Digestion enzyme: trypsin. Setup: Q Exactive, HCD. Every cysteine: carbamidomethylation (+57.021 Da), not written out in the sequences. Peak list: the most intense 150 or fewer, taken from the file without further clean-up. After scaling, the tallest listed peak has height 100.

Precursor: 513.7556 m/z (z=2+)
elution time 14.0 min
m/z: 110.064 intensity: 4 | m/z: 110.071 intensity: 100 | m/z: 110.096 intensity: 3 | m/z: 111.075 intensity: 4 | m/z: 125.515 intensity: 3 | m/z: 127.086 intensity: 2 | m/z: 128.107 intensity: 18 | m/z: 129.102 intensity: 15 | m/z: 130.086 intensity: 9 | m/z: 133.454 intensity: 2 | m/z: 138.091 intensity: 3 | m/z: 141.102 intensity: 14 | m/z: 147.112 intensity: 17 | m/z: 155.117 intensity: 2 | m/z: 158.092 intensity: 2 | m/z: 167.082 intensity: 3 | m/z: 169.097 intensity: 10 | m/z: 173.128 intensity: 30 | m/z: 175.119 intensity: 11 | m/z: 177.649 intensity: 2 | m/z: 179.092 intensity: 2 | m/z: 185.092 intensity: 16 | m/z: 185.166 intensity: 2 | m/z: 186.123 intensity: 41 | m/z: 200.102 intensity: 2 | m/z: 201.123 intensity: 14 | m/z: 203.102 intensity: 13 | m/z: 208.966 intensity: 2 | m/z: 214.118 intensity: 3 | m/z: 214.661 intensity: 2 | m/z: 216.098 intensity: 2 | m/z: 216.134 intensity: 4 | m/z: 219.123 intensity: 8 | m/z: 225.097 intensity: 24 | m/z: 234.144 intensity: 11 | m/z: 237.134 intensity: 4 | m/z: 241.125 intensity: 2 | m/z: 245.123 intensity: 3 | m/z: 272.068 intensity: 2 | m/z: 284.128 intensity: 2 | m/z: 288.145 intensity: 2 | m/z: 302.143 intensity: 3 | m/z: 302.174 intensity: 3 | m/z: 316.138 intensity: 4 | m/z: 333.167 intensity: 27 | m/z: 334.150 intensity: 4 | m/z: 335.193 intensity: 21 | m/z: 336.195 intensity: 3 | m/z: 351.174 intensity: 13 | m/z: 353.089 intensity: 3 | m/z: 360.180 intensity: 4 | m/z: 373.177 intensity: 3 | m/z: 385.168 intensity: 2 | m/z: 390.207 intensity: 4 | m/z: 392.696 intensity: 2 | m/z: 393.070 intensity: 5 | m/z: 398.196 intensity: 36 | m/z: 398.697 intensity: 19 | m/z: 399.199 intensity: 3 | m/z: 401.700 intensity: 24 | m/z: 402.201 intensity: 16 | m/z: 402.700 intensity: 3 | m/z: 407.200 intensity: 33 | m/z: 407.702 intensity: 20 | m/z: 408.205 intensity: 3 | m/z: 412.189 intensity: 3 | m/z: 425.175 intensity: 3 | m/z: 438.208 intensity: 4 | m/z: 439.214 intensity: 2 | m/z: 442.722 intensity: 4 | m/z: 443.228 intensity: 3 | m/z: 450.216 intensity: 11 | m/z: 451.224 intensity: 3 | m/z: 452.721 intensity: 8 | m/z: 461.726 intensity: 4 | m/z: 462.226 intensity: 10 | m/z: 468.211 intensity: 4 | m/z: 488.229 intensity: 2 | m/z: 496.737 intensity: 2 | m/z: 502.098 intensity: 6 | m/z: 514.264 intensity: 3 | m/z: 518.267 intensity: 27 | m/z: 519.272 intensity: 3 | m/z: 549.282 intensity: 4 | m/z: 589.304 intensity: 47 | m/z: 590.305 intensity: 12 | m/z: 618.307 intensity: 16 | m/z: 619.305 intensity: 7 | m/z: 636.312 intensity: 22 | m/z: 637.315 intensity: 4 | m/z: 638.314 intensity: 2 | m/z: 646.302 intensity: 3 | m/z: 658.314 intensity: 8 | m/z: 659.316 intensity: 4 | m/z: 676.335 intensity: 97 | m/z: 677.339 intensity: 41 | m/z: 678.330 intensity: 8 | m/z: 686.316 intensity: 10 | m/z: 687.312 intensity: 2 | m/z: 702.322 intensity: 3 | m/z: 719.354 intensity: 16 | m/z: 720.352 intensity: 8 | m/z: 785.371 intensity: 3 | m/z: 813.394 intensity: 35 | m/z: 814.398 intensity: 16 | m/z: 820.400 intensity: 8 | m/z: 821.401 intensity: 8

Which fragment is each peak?
mz,ion
110.07,immonium H
111.08,immonium H isotope
158.09,y1-NH3
175.12,y1
186.12,a2
200.10,internal AGA
214.12,b2
216.10,internal SAG
225.10,internal HS
237.13,internal VH
245.12,y2-NH3
302.14,y3-NH3
333.17,b3-H2O
334.15,b3-NH3
351.17,b3
390.21,y4
398.20,y9-H2O(2+)
398.70,y9-H2O(2+) isotope
399.20,y9-H2O(2+) 2nd isotope
407.20,y9(2+)
407.70,y9(2+) isotope
408.21,y9(2+) 2nd isotope
438.21,b4
439.21,b4 isotope
518.27,y6
519.27,y6 isotope
589.30,y7
590.31,y7 isotope
676.34,y8
677.34,y8 isotope
813.39,y9
814.40,y9 isotope

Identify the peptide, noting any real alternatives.
NVHSAGAAGSR (0.99)

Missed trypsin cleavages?
No site was missed.

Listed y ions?
y1, y4, y6, y7, y8 and y9.

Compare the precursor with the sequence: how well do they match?
Against the calculated m/z of 513.7574, the error is -3.5 ppm.